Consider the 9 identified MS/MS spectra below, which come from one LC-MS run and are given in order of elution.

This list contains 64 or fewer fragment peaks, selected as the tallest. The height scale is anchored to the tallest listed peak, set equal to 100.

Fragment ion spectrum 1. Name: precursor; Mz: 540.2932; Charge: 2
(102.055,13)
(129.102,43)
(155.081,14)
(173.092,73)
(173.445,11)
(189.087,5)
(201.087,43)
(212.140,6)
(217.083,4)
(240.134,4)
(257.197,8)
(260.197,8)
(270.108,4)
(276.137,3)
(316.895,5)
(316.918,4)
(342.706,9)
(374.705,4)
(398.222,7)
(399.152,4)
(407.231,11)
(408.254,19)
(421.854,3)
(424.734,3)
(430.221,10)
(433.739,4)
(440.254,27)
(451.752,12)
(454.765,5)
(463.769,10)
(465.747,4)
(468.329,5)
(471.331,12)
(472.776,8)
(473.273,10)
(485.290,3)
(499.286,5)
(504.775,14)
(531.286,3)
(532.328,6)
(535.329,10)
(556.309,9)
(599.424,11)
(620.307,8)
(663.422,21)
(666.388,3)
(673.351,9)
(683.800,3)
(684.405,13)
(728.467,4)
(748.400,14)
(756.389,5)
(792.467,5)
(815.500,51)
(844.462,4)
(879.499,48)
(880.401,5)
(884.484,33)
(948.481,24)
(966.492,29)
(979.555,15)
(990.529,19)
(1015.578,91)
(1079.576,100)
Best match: AESEKKM(ox)KL
Match probability: 0.99
Share of listed intensity explained: 61%
Protein match: Dystonin (DST, Q03001)
Stretches of unproven order: none
Assigned peaks: 260.197 (y2), 407.231 (y3), 535.329 (y4), 663.422 (y5), 792.467 (y6), 879.499 (y7), 440.254 (y7^2), 504.775 (y8^2), 201.087 (b2), 673.351 (b6), 948.481 (b8), 471.331 (y4-CH4SO), 599.424 (y5-CH4SO), 728.467 (y6-CH4SO), 815.500 (y7-CH4SO), 408.254 (y7-CH4SO^2), 990.529 (y8-H2O), 472.776 (y8-CH4SO^2), 270.108 (b3-H2O), 399.152 (b4-H2O), 756.389 (b7-CH4SO), 884.484 (b8-CH4SO), 173.092 (a2), 531.286 (parent-H2O^2), 1079.576 (parent), 473.273 (int(SEKK)), 532.328 (int(KKM(ox)K)), 102.055 (E immonium)

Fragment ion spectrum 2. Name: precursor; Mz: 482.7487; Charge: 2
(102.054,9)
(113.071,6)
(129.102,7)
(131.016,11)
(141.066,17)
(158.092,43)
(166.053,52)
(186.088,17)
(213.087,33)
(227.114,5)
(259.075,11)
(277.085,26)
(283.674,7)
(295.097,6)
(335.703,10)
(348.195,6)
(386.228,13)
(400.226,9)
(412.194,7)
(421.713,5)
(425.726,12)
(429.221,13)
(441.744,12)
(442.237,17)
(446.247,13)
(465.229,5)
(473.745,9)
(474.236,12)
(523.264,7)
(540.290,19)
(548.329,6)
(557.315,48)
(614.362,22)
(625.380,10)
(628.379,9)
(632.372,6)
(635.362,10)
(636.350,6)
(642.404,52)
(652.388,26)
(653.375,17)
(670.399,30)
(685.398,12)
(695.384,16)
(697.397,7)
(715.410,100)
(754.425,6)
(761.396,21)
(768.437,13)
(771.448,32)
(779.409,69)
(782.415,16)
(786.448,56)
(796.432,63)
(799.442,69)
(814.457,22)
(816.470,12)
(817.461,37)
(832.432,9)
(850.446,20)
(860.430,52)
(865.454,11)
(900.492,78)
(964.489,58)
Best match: NASRKLEM(ox)
Match probability: 0.99
Share of listed intensity explained: 61%
Protein match: Histone-lysine N-methyltransferase KMT5B (KMT5B, Q4FZB7)
Stretches of unproven order: S3-R4
Assigned peaks: 166.053 (y1), 295.097 (y2), 779.409 (y6), 850.446 (y7), 425.726 (y7^2), 186.088 (b2), 429.221 (b4), 557.315 (b5), 670.399 (b6), 335.703 (b6^2), 799.442 (b7), 400.226 (b7^2), 277.085 (y2-H2O), 628.379 (y5-CH4SO), 715.410 (y6-CH4SO), 761.396 (y6-H2O), 786.448 (y7-CH4SO), 832.432 (y7-H2O), 412.194 (b4-NH3), 540.290 (b5-NH3), 652.388 (b6-H2O), 653.375 (b6-NH3), 782.415 (b7-NH3), 158.092 (a2), 642.404 (a6), 771.448 (a7), 473.745 (parent-H2O^2), 474.236 (parent-NH3^2), 964.489 (parent), 102.054 (E immonium)

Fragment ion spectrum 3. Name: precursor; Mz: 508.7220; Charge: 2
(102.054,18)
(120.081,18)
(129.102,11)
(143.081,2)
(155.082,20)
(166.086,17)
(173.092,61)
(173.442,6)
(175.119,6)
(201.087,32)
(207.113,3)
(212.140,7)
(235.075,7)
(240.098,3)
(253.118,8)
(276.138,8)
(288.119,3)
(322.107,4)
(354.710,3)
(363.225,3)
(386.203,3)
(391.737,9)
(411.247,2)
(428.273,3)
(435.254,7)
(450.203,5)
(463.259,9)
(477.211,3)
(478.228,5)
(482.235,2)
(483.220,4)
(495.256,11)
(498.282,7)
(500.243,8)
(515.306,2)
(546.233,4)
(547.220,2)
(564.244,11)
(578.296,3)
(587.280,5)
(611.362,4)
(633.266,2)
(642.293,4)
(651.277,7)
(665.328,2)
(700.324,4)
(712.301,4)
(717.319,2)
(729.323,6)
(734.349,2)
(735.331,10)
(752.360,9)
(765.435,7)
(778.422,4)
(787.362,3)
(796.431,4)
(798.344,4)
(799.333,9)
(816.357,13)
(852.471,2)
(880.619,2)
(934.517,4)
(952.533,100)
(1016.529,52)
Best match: AESSM(ox)KNSF
Match probability: 0.99
Share of listed intensity explained: 40%
Protein match: Rab-like protein 6 (RABL6, Q3YEC7)
Stretches of unproven order: A1-E2, K6-N7
Assigned peaks: 166.086 (y1), 253.118 (y2), 495.256 (y4), 642.293 (y5), 729.323 (y6), 816.357 (y7), 201.087 (b2), 288.119 (b3), 478.228 (y4-NH3), 578.296 (y5-CH4SO), 665.328 (y6-CH4SO), 712.301 (y6-NH3), 752.360 (y7-CH4SO), 798.344 (y7-H2O), 799.333 (y7-NH3), 700.324 (b7-CH4SO), 787.362 (b8-CH4SO), 173.092 (a2), 322.107 (int(SSM(ox))), 450.203 (int(SSM(ox)K)), 477.211 (int(SM(ox)KN)), 102.054 (E immonium), 120.081 (F immonium)

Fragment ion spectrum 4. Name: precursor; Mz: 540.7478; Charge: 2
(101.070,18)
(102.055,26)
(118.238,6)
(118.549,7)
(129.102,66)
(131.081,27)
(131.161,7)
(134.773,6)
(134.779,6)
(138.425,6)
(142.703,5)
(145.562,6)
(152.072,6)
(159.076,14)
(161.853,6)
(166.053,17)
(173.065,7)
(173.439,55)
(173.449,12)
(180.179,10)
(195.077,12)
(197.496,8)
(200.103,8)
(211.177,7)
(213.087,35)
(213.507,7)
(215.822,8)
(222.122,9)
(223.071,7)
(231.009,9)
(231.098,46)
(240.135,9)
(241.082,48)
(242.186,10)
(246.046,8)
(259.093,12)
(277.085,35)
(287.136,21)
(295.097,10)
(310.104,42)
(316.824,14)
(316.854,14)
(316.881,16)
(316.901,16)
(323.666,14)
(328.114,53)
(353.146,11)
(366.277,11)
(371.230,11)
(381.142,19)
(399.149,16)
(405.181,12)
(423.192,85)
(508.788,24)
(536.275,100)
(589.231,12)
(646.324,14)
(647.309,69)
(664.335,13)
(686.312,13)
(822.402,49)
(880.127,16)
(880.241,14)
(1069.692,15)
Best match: EESAQLKEM(ox)
Match probability: 0.99
Share of listed intensity explained: 56%
Protein match: Rab GTPase-activating protein 1 (RABGAP1, Q9Y3P9)
Stretches of unproven order: S3-A4
Assigned peaks: 166.053 (y1), 295.097 (y2), 423.192 (y3), 536.275 (y4), 664.335 (y5), 822.402 (y7), 259.093 (b2), 277.085 (y2-H2O), 405.181 (y3-H2O), 646.324 (y5-H2O), 647.309 (y5-NH3), 323.666 (y5-H2O^2), 241.082 (b2-H2O), 328.114 (b3-H2O), 399.149 (b4-H2O), 102.055 (a1), 231.098 (a2), 131.081 (int(SA-CO)), 159.076 (int(SA)), 200.103 (int(AQ)), 242.186 (int(LK)), 287.136 (int(SAQ)), 371.230 (int(LKE)), 101.070 (Q immonium)

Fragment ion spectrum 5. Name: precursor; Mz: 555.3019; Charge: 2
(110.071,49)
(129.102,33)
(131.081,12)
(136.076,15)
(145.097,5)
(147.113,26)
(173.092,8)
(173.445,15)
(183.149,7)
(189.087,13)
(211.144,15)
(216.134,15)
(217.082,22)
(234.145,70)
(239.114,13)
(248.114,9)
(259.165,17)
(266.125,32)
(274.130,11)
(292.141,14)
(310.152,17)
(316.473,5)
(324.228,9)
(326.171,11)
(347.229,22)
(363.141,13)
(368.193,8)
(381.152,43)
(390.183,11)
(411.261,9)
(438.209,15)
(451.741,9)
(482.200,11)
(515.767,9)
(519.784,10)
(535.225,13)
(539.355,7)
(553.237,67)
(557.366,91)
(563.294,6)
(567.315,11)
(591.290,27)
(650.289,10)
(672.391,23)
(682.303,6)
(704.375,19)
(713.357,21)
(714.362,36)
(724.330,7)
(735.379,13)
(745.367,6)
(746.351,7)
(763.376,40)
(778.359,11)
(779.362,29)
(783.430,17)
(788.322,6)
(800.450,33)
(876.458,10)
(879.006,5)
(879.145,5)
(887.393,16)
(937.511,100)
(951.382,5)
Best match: ATHQDPLLSK
Match probability: 0.99
Share of listed intensity explained: 70%
Protein match: Consortin (CNST, Q6PJW8)
Stretches of unproven order: none
Assigned peaks: 147.113 (y1), 234.145 (y2), 347.229 (y3), 557.366 (y5), 672.391 (y6), 800.450 (y7), 937.511 (y8), 519.784 (y9^2), 173.092 (b2), 310.152 (b3), 438.209 (b4), 553.237 (b5), 650.289 (b6), 763.376 (b7), 876.458 (b8), 129.102 (y1-H2O), 216.134 (y2-H2O), 539.355 (y5-H2O), 783.430 (y7-NH3), 292.141 (b3-H2O), 535.225 (b5-H2O), 745.367 (b7-H2O), 746.351 (b7-NH3), 145.097 (a2), 735.379 (a7), 183.149 (int(PL-CO)), 211.144 (int(PL)), 239.114 (int(TH)), 266.125 (int(HQ)), 324.228 (int(PLL)), 326.171 (int(DPL)), 381.152 (int(HQD)), 411.261 (int(PLLS)), 482.200 (int(THQD)), 110.071 (H immonium)

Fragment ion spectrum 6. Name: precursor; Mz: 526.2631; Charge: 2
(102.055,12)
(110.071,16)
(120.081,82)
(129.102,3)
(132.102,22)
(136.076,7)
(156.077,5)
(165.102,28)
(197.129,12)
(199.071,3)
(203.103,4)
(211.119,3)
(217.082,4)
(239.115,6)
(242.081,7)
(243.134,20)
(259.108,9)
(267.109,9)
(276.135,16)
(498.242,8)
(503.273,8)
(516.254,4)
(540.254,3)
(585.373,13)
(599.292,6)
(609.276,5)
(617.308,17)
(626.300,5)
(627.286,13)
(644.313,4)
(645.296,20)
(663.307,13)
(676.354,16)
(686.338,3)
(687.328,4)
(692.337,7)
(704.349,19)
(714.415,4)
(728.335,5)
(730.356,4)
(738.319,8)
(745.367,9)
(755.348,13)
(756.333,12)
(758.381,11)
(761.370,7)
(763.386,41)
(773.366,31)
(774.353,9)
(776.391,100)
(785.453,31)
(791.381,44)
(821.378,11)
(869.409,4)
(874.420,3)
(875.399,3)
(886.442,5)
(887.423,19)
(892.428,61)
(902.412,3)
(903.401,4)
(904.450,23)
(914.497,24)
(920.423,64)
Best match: FQARNSSEL
Match probability: 0.99
Share of listed intensity explained: 64%
Protein match: Epidermal growth factor receptor kinase substrate 8-like protein 1 (EPS8L1, Q8TE68)
Stretches of unproven order: A3-R4, N5-S6
Assigned peaks: 132.102 (y1), 776.391 (y7), 904.450 (y8), 276.135 (b2), 503.273 (b4), 704.349 (b6), 791.381 (b7), 920.423 (b8), 243.134 (y2-H2O), 758.381 (y7-H2O), 886.442 (y8-H2O), 887.423 (y8-NH3), 259.108 (b2-NH3), 686.338 (b6-H2O), 687.328 (b6-NH3), 773.366 (b7-H2O), 774.353 (b7-NH3), 902.412 (b8-H2O), 903.401 (b8-NH3), 676.354 (a6), 763.386 (a7), 892.428 (a8), 199.071 (int(SE-H2O)), 217.082 (int(SE)), 102.055 (E immonium), 120.081 (F immonium)
Apparently also in the isolation window: HEAEPVRTL (2+, m/z 526.28): 267.109 (b2), 585.373 (y5), 663.307 (b6), 714.415 (y6), 785.453 (y7), 914.497 (y8)

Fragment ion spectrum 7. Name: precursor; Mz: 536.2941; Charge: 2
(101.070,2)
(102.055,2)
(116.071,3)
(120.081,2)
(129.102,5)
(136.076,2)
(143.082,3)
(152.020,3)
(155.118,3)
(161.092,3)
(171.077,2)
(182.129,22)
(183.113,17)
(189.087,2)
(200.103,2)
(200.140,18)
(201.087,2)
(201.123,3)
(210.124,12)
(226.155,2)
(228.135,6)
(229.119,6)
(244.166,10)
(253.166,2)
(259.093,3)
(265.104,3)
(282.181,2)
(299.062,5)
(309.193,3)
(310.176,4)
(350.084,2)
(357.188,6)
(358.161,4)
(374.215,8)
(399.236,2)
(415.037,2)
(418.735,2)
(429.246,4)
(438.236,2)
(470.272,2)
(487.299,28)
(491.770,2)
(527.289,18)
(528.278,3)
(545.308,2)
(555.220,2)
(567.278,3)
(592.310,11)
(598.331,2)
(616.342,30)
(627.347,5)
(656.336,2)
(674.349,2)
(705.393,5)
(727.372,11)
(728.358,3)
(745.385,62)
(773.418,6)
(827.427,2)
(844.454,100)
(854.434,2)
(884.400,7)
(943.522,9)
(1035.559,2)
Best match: QVVEEIRQA
Match probability: 0.99
Share of listed intensity explained: 71%
Protein match: Meiotic nuclear division protein 1 homolog (MND1, Q9BWT6)
Stretches of unproven order: R7-Q8
Assigned peaks: 374.215 (y3), 487.299 (y4), 616.342 (y5), 745.385 (y6), 844.454 (y7), 943.522 (y8), 228.135 (b2), 491.770 (b8^2), 200.103 (y2-H2O), 201.087 (y2-NH3), 357.188 (y3-NH3), 470.272 (y4-NH3), 598.331 (y5-H2O), 727.372 (y6-H2O), 728.358 (y6-NH3), 827.427 (y7-NH3), 210.124 (b2-H2O), 309.193 (b3-H2O), 310.176 (b3-NH3), 438.236 (b4-H2O), 567.278 (b5-H2O), 418.735 (b7-H2O^2), 101.070 (a1), 200.140 (a2), 527.289 (parent-H2O^2), 201.123 (int(VE-CO)), 229.119 (int(VE)), 259.093 (int(EE)), 358.161 (int(VEE)), 399.236 (int(EIR)), 528.278 (int(EEIR)), 102.055 (E immonium)

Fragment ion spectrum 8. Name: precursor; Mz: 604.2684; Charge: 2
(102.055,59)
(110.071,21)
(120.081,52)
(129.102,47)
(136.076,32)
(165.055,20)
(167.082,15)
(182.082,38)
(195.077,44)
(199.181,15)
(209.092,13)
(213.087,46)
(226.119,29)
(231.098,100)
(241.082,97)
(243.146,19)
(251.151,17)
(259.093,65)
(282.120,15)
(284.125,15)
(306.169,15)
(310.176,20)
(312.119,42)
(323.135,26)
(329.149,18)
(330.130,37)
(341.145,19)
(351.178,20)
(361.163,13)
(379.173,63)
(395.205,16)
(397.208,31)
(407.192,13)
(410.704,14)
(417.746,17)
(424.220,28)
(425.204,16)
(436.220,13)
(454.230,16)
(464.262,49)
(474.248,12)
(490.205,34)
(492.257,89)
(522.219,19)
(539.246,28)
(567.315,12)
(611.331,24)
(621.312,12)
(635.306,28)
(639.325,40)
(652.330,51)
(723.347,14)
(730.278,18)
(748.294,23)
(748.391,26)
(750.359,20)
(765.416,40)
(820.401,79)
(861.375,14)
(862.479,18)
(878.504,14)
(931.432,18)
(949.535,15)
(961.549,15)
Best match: EEEPGSHLFY
Match probability: 0.99
Share of listed intensity explained: 46%
Protein match: A disintegrin and metalloproteinase with thrombospondin motifs 2 (ADAMTS2, O95450)
Stretches of unproven order: G5-L8
Assigned peaks: 182.082 (y1), 329.149 (y2), 723.347 (y6), 820.401 (y7), 410.704 (y7^2), 259.093 (b2), 931.432 (y8-H2O), 241.082 (b2-H2O), 748.294 (b7-H2O), 861.375 (b8-H2O), 102.055 (a1), 231.098 (a2), 282.120 (int(GSH)), 284.125 (int(EPG)), 379.173 (int(PGSH)), 395.205 (int(GSHL)), 492.257 (int(PGSHL)), 639.325 (int(PGSHLF)), 110.071 (H immonium), 120.081 (F immonium), 136.076 (Y immonium)
Apparently also in the isolation window: EEALILDNKY (2+, m/z 604.32): 310.176 (y2), 330.130 (b3), 424.220 (y3), 539.246 (y4), 652.330 (y5), 765.416 (y6), 878.504 (y7), 949.535 (y8)

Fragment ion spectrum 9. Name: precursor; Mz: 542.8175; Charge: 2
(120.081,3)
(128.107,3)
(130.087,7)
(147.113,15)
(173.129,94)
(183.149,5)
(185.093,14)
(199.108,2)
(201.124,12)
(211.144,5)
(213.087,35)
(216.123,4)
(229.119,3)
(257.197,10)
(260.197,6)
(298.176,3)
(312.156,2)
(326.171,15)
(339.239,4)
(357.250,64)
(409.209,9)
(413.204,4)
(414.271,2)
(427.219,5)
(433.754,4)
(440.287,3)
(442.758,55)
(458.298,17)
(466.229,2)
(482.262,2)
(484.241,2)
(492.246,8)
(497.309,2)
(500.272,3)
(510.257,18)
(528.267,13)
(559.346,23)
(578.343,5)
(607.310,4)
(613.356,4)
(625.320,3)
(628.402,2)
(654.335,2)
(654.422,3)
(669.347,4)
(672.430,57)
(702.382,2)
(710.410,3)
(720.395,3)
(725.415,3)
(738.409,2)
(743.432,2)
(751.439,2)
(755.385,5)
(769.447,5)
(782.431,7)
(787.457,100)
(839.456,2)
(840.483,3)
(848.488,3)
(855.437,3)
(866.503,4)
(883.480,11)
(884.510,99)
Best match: SLPDLTTPLK
Match probability: 0.99
Share of listed intensity explained: 82%
Protein match: Inactive histone-lysine N-methyltransferase 2E (KMT2E, Q8IZD2)
Stretches of unproven order: S1-L2
Assigned peaks: 147.113 (y1), 260.197 (y2), 357.250 (y3), 458.298 (y4), 559.346 (y5), 672.430 (y6), 787.457 (y7), 884.510 (y8), 442.758 (y8^2), 201.124 (b2), 298.176 (b3), 413.204 (b4), 130.087 (y1-NH3), 339.239 (y3-H2O), 440.287 (y4-H2O), 654.422 (y6-H2O), 769.447 (y7-H2O), 866.503 (y8-H2O), 433.754 (y8-H2O^2), 173.129 (a2), 183.149 (int(LP-CO)), 185.093 (int(PD-CO)), 199.108 (int(TP)), 211.144 (int(LP)), 213.087 (int(PD)), 229.119 (int(DL)), 326.171 (int(LPD)), 427.219 (int(PDLT)), 528.267 (int(PDLTT)), 625.320 (int(PDLTTP))

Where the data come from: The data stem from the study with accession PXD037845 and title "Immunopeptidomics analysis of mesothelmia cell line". This sample is of Homo sapiens origin. Peptides analyzed as is, no protease digest. Instrument: Orbitrap Fusion.